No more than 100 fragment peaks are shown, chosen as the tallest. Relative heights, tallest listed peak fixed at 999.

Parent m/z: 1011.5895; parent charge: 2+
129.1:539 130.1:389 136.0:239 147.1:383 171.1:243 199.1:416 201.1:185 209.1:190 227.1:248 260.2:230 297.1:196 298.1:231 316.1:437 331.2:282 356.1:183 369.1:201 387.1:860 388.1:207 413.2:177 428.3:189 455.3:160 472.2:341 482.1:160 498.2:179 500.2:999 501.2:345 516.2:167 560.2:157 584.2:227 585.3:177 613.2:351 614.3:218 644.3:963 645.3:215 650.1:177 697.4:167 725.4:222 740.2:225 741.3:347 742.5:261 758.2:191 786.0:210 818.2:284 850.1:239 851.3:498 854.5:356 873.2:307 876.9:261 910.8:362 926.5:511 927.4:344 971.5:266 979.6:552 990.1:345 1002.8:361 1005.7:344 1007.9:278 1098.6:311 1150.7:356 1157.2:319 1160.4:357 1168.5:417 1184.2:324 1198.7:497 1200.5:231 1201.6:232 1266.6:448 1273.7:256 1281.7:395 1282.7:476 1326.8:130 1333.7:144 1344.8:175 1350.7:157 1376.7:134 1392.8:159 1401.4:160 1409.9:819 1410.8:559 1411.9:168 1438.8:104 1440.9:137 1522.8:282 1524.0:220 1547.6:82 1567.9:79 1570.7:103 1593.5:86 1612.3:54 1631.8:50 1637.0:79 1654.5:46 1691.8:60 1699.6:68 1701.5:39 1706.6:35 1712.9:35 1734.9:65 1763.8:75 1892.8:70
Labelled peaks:
  500.2 b5
  387.1 b4
  1409.9 y12
  1410.8 y12 isotope
  129.1 y1-H2O
  926.5 y8
  316.1 b3
  1168.5 y10
  1281.7 y11
  147.1 y1
  910.8 y16²⁺
  1002.8 precursor-H2O²⁺
  854.5 b8
  613.2 b6
  741.3 b7
  501.2 b5 isotope
  927.4 y8 isotope
  1522.8 y13
  331.2 y3
  298.1 b3-H2O
  260.2 y2
  388.1 b4 isotope
  369.1 b4-H2O
  482.1 b5-H2O
  1392.8 y12-NH3
  1734.9 a16
  1691.8 b15
Candidates, best first:
1) SDIALIQIQNPK[Acetyl]NLTAIK (0.90)
Elemental formula: C90H156N24O28
Matched intensity: 38%
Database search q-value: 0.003
Neutral mass: 2021.164 Da
Order not shown by the fragments: S1-D2, Q9-N10, P11-T15

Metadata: The peptides result from digestion with trypsin. Tandem mass spectra were obtained on Orbitrap Fusion by means of HCD fragmentation. Low-resolution MS/MS; allow 0.5 m/z on fragment masses.